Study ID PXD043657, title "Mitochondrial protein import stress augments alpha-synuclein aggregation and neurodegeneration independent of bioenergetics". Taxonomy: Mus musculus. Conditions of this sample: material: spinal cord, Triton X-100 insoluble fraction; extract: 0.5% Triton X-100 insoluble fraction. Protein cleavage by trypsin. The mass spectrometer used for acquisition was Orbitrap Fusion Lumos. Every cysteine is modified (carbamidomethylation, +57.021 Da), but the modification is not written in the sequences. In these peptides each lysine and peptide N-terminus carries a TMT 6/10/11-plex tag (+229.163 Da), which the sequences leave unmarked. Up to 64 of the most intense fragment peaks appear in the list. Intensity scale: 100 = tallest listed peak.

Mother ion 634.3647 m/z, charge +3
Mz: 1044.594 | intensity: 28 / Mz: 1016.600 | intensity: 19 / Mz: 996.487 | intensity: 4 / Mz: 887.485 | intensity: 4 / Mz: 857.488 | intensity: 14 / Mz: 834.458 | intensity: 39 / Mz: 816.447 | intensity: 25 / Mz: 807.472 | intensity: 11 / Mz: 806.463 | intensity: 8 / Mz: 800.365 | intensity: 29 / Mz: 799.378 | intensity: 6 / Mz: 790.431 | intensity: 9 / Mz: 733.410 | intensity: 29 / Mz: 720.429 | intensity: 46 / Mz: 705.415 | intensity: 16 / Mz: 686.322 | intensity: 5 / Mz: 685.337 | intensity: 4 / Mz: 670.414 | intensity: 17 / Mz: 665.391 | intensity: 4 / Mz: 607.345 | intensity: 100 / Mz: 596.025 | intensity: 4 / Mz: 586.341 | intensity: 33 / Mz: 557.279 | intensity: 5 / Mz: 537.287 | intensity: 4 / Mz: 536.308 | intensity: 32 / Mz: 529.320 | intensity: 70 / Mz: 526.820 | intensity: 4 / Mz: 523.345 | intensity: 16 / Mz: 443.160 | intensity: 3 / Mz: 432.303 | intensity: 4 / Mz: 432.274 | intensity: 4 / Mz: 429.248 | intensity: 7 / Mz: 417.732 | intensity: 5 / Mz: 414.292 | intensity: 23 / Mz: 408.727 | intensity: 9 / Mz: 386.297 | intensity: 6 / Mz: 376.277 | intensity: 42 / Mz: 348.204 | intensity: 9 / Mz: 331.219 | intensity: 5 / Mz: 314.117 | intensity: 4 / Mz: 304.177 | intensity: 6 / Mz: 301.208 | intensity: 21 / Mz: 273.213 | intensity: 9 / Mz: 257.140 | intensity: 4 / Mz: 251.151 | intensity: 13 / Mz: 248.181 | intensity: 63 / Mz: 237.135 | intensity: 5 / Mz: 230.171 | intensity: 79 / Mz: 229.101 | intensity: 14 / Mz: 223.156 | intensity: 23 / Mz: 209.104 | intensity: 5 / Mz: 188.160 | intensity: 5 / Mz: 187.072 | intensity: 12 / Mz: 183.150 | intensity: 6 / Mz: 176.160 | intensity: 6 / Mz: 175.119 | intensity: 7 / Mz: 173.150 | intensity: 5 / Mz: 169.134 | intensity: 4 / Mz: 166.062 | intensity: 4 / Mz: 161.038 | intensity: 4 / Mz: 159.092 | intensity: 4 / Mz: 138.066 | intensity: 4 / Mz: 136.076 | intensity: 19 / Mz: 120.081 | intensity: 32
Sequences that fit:
1. ALN[Deamidated]GFTPLHIACK, 99%
Modified residues: deamidation on N3
Formula: C81[13C]8H143N19[15N]2O22S
Theoretical neutral mass: 1900.0646 Da
Mass error: +4.0 ppm
Explained intensity: 69%
Bond coverage: 11 of 12
Observed mass: 1900.072 Da
Order not fixed by the main ion series: P7-L8
Matched peaks:
376.277 y1
536.308 y2
607.345 y3
304.177 y3++
720.429 y4
857.488 y5
429.248 y5++
301.208 b1
414.292 b2
529.320 b3
586.341 b4
733.410 b5
834.458 b6
1044.594 b8
816.447 b6-H2O
273.213 a1
386.297 a2
705.415 a5
806.463 a6
1016.600 a8
223.156 int(LH-CO)
251.151 int(LH)
348.204 int(PLH)
120.081 imm(F)
230.171 whole tag